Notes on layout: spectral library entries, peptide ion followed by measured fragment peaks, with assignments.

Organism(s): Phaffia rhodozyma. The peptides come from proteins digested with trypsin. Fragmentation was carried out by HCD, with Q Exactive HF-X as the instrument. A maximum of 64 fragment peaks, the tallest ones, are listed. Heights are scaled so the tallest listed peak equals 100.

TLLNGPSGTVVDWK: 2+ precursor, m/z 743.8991
129.102 | 7.60 <y1-H2O>; 130.086 | 3.81 <y1-NH3>; 133.086 | 6.42; 136.076 | 3.04; 143.118 | 4.18; 145.097 | 3.22
147.113 | 11.76 <y1>; 155.081 | 3.06 <GP internal>; 159.091 | 5.60 <imm W>; 171.113 | 3.67; 172.072 | 2.84 <NG internal>; 173.092 | 11.70
175.119 | 4.43; 183.113 | 3.48; 187.144 | 98.63 <a2>; 200.139 | 3.94 <LN-CO internal>; 211.108 | 2.93; 215.139 | 100.00 <b2>
228.134 | 14.10 <LN internal>; 272.160 | 10.04; 283.201 | 2.76; 285.156 | 6.34 <LNG internal>; 288.171 | 2.83; 316.166 | 4.04 <y2-NH3>
328.223 | 12.93 <b3>; 333.192 | 42.16 <y2>; 343.197 | 7.89; 368.193 | 5.89; 397.245 | 3.56; 442.267 | 3.67 <b4>
448.219 | 22.27 <y3>; 479.188 | 3.57; 494.759 | 12.62 <y9++>; 499.288 | 3.91 <b5>; 523.268 | 4.54 <y10++>; 547.287 | 16.49 <y4>
562.773 | 4.05; 571.286 | 3.10 <y11-H2O++>; 578.257 | 8.61; 588.321 | 5.67; 619.312 | 3.08; 627.828 | 4.00 <y12-H2O++>
646.357 | 7.24 <y5>; 656.326 | 8.92; 677.322 | 3.06; 695.335 | 4.28; 701.406 | 6.21; 713.346 | 7.96
747.403 | 6.48 <y6>; 804.424 | 14.37 <y7>; 827.390 | 5.36; 891.456 | 7.70 <y8>; 970.501 | 3.14 <y9-H2O>; 987.560 | 4.42
988.508 | 33.25 <y9>; 1030.566 | 7.73; 1045.531 | 40.48 <y10>; 1124.538 | 4.22; 1142.547 | 10.45 <y11-NH3>; 1143.530 | 2.89
1159.574 | 29.57 <y11>; 1214.687 | 3.19; 1255.635 | 8.17 <y12-NH3>; 1272.657 | 11.60 <y12>
Confidence: firm, 99%

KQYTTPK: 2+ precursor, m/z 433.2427
110.071 | 9.16; 116.071 | 6.62; 120.081 | 3.03; 127.087 | 4.13; 129.102 | 100.00 <y1-H2O>; 130.086 | 9.14 <y1-NH3>
147.113 | 22.86 <y1>; 156.077 | 3.38; 167.055 | 2.96; 171.076 | 3.28; 173.092 | 3.64; 175.119 | 12.17
185.128 | 3.89; 205.097 | 5.22; 208.953 | 7.82; 210.950 | 10.87; 212.139 | 3.55; 214.119 | 3.01
222.124 | 4.61; 226.155 | 18.20 <y2-H2O>; 239.150 | 8.44 <b2-H2O>; 240.134 | 17.64 <b2-NH3>; 244.165 | 70.26 <y2>; 257.161 | 4.96 <b2>
269.161 | 5.89; 275.208 | 4.15; 286.139 | 6.40; 287.171 | 6.06; 292.129 | 4.35 <QY internal>; 344.976 | 3.72
345.213 | 9.70 <y3>; 346.973 | 3.90; 348.154 | 3.34; 360.189 | 3.52 <b6++>; 361.026 | 11.46; 363.023 | 26.34
393.711 | 5.79; 402.224 | 3.49; 402.716 | 3.99; 406.717 | 3.08; 415.036 | 8.34; 415.231 | 3.23
415.266 | 9.66; 415.723 | 4.51; 416.216 | 4.48; 424.729 | 27.08 <prec-NH3++>; 446.261 | 5.35 <y4>; 458.205 | 3.19
459.186 | 3.88; 476.214 | 6.84; 563.257 | 4.98; 565.297 | 3.96; 569.271 | 3.65; 586.297 | 4.35
587.282 | 5.01; 604.309 | 7.22 <b5-H2O>; 605.292 | 4.94 <b5-NH3>; 609.324 | 33.79 <y5>; 622.319 | 9.97 <b5>; 693.356 | 3.26
701.362 | 3.12 <b6-H2O>; 719.371 | 6.79 <b6>; 720.357 | 17.35 <y6-NH3>; 737.382 | 36.72 <y6>
Confidence: firm, 99%

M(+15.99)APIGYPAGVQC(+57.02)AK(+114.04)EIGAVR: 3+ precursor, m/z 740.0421
110.071 | 11.79; 120.081 | 66.89; 127.087 | 19.74; 129.102 | 23.93; 136.076 | 19.98 <imm Y>; 146.063 | 9.67
169.097 | 8.23 <AP internal>; 174.058 | 8.67; 175.119 | 24.94 <y1>; 183.149 | 55.86 <PI-CO internal>; 191.085 | 100.00 <a2>; 199.904 | 7.51
211.144 | 24.37 <PI internal>; 217.369 | 14.04; 219.080 | 48.90 <b2>; 224.104 | 7.17; 226.118 | 10.16 <PAG internal>; 268.165 | 26.61 <PIG internal>
294.861 | 7.75; 297.192 | 7.62; 325.187 | 11.96 <PAGV internal>; 341.443 | 8.42; 345.224 | 9.24 <y3>; 379.674 | 22.63
401.215 | 10.31; 402.246 | 29.59 <y4>; 403.233 | 33.13; 431.229 | 22.75 <PIGY internal>; 453.246 | 11.57 <PAGVQ internal>; 515.330 | 19.35 <y5>
559.292 | 7.31 <y9++>; 644.376 | 18.20 <y6>; 649.301 | 8.54 <b6>; 661.290 | 14.71; 662.311 | 9.63; 664.796 | 7.34
667.678 | 7.58; 703.317 | 8.17; 709.318 | 11.30; 709.821 | 20.98; 712.350 | 7.59; 716.825 | 8.11
718.324 | 15.26; 718.824 | 28.78; 728.388 | 11.30; 758.342 | 63.77; 785.413 | 97.22 <y14++>; 866.945 | 14.60 <y15++>
886.508 | 10.88 <y7>; 895.451 | 11.83 <y16++>; 901.346 | 7.61; 902.852 | 7.22; 905.407 | 7.26; 957.544 | 13.07 <y8>
1000.522 | 18.44 <y18++>; 1117.577 | 18.98 <y9>; 1178.081 | 9.16; 1181.401 | 7.39; 1245.640 | 19.14 <y10>; 1452.257 | 8.03
1472.755 | 7.24 <y13>; 1569.816 | 25.49 <y14>; 1603.084 | 9.81; 1608.369 | 8.99
Confidence: firm, 99%

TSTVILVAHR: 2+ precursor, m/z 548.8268
110.072 | 6.17 <imm H>; 115.050 | 4.60; 116.071 | 3.99; 120.081 | 6.19; 129.102 | 17.10; 130.086 | 4.44
136.076 | 28.44; 141.066 | 5.44; 141.102 | 4.67; 143.081 | 7.94; 145.061 | 4.43; 147.077 | 5.65
147.113 | 7.41; 155.118 | 4.75; 159.092 | 4.85; 161.092 | 14.09 <a2>; 169.133 | 4.59; 171.076 | 12.48 <b2-H2O>
173.128 | 14.79 <TV-CO internal>; 175.119 | 34.33 <y1>; 183.113 | 6.09 <TV-H2O internal>; 184.072 | 7.01; 185.165 | 4.23; 186.088 | 5.57
189.087 | 13.42 <b2>; 201.123 | 11.61 <TV internal>; 216.859 | 8.00; 226.118 | 4.56; 248.160 | 8.11; 254.113 | 15.60
260.198 | 5.12; 270.145 | 4.12; 272.124 | 49.61 <b3-H2O>; 290.135 | 11.59 <b3>; 296.197 | 5.35 <TVI-H2O internal>; 312.178 | 10.41 <y2>
314.208 | 4.46 <TVI internal>; 325.188 | 4.42; 328.199 | 5.32; 343.199 | 6.96; 353.182 | 5.51; 354.729 | 8.70 <y6++>
371.192 | 27.42 <b4-H2O>; 383.215 | 28.32 <y3>; 389.204 | 13.35 <b4>; 402.246 | 5.97; 404.264 | 4.52 <y7++>; 444.282 | 15.49
445.782 | 8.20 <y8-H2O++>; 454.788 | 6.92 <y8++>; 473.283 | 4.96; 482.283 | 49.85 <y4>; 484.276 | 5.98 <b5-H2O>; 498.304 | 6.11 <y9++>
553.323 | 4.43; 595.367 | 76.22 <y5>; 688.374 | 7.21; 689.378 | 7.26; 696.366 | 4.05; 708.451 | 100.00 <y6>
784.324 | 4.63; 807.519 | 27.20 <y7>; 902.466 | 3.99; 908.566 | 21.41 <y8>
Confidence: firm, 99%